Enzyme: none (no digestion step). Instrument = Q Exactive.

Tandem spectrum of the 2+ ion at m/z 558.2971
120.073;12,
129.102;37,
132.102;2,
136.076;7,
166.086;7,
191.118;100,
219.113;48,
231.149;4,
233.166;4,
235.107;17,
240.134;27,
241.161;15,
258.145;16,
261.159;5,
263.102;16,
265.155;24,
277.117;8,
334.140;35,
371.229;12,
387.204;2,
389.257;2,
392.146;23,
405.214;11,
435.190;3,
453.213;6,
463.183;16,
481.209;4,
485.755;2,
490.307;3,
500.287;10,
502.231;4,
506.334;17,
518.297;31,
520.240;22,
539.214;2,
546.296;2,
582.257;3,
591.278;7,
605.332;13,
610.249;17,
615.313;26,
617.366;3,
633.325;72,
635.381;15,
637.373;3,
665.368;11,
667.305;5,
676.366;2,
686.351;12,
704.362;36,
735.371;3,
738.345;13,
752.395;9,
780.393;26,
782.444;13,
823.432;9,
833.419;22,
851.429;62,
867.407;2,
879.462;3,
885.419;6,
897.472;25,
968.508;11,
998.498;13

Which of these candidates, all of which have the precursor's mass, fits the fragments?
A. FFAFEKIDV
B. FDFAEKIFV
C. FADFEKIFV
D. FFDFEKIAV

FADFEKIFV (C). b and y ion matches: 2 for A, 10 for B, 13 for C and 2 for D.

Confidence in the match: 99%
Peak labels: 191.12 a2, 219.11 b2, 233.17 int(IF-CO), 235.11 int(DF-CO), 240.13 int(EK-H2O), 258.15 int(EK), 261.16 int(IF), 263.10 int(DF), 265.16 y2, 277.12 int(FE), 334.14 b3, 371.23 int(EKI), 387.20 int(FEK-H2O), 389.26 int(KIF), 392.15 int(DFE), 405.21 int(FEK), 453.21 a4, 463.18 int(ADFE), 481.21 b4, 506.33 y4, 518.30 int(FEKI), 520.24 int(DFEK), 582.26 a5, 610.25 b5, 617.37 y5-H2O, 635.38 y5, 738.35 b6, 782.44 y6, 823.43 a7, 833.42 b7-H2O, 851.43 b7, 879.46 y7-H2O, 897.47 y7, 968.51 y8, 998.50 b8